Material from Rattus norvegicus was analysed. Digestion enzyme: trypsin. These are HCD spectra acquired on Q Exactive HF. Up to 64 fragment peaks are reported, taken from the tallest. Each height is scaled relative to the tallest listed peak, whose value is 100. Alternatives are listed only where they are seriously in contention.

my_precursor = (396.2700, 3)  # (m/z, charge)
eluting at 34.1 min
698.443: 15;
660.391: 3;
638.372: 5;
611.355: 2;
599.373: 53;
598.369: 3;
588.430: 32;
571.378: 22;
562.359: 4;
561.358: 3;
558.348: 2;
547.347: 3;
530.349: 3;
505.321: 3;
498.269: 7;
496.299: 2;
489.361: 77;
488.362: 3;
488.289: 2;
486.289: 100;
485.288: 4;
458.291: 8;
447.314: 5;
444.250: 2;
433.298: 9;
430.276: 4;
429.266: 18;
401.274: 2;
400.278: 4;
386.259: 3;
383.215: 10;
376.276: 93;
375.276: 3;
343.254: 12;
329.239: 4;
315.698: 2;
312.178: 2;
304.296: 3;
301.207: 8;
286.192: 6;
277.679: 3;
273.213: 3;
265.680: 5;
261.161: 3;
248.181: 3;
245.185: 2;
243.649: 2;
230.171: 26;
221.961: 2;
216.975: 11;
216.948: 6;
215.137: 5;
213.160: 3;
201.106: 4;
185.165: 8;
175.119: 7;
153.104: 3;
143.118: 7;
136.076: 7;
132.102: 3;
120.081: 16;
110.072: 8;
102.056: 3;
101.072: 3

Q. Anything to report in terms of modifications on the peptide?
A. Yes: a TMT 6/10/11-plex tag on the N-terminus and a TMT 6/10/11-plex tag on K7.

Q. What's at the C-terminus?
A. That is lysine (K).

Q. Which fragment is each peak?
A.
376.276	y1 +K[TMT6plex]
489.361	y2 +L
245.185	y2(2+)
588.430	y3 +V
301.207	b1 +[TMT6plex]-A
429.266	b2 +Q
486.289	b3 +G
599.373	b4 +I
698.443	b5 +V
273.213	a1
401.274	a2
458.291	a3
571.378	a4
185.165	int. IV-28
213.160	int. IV
101.072	imm Q
230.171	tag ion

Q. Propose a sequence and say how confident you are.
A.
- [TMT6plex]-AQGIVLK[TMT6plex] [very strong, 99%]